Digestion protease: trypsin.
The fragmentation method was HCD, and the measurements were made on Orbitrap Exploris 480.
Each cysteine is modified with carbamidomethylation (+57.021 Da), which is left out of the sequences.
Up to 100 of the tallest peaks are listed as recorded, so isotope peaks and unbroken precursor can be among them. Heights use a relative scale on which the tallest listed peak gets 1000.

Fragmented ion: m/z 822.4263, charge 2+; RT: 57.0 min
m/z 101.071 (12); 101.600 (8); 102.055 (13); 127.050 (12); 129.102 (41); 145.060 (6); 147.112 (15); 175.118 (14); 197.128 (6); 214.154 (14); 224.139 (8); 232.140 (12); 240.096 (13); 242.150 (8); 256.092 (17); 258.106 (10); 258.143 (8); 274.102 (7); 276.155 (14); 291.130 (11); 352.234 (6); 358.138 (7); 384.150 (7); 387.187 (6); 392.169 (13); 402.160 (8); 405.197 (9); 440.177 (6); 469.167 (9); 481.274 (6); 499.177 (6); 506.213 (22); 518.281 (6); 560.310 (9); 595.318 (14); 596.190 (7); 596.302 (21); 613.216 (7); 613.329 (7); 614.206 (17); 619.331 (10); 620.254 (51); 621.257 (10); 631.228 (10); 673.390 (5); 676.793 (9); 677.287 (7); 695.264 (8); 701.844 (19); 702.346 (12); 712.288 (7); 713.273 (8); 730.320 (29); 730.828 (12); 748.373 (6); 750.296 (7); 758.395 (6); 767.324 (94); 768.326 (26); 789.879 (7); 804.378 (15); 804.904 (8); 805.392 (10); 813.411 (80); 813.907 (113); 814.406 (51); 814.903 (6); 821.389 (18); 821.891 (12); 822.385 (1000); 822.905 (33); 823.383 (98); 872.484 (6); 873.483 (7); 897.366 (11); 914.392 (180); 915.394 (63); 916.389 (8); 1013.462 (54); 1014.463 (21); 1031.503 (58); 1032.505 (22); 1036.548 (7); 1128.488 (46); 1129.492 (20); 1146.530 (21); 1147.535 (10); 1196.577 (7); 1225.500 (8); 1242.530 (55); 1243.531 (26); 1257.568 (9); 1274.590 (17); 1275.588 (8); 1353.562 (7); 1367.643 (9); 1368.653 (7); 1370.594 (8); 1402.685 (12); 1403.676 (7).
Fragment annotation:
m/z 147.112: y1
m/z 276.155: y2
m/z 405.197: y3
m/z 518.281: y4
m/z 619.331: y5
m/z 748.373: y6
m/z 1031.503: y8
m/z 1146.530: y9
m/z 1274.590: y10
m/z 1402.685: y11
m/z 701.844: y11^2+
m/z 242.150: b2
m/z 613.329: b5
m/z 129.102: y1-H2O
m/z 258.143: y2-H2O
m/z 387.187: y3-H2O
m/z 1257.568: y10-NH3
m/z 224.139: b2-H2O
m/z 352.234: b3-H2O
m/z 481.274: b4-NH3
m/z 595.318: b5-H2O
m/z 596.302: b5-NH3
m/z 101.071: a1
m/z 214.154: a2
m/z 813.411: parent-H2O^2+
m/z 813.907: parent-NH3^2+
m/z 102.055: imm. E
m/z 702.346: y11^2+ iso1
m/z 814.406: parent-NH3^2+ iso1
m/z 814.903: parent-NH3^2+ iso2
m/z 1032.505: y8 iso1
m/z 1147.535: y9 iso1
m/z 1275.588: y10 iso1
m/z 1403.676: y11 iso1
Best match: QLKQDPWETIEEK
Estimated probability: 90%
Mods: none | Theoretical neutral mass: 1642.8203 Da | Mass error: +10.8 ppm | Intensity explained: 23% | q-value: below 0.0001
Likely co-fragmented peptide: GSEQNDVFFNNCGR/2 at m/z 822.34, with b2 145.060, y1 175.118, y2 232.140, b3 274.102, y3 392.169, b4 402.160, y4 506.213, y5 620.254, b6 631.228, y6 767.324, y7 914.392, y8 1013.462, y9 1128.488, y10 1242.530, y11 1370.594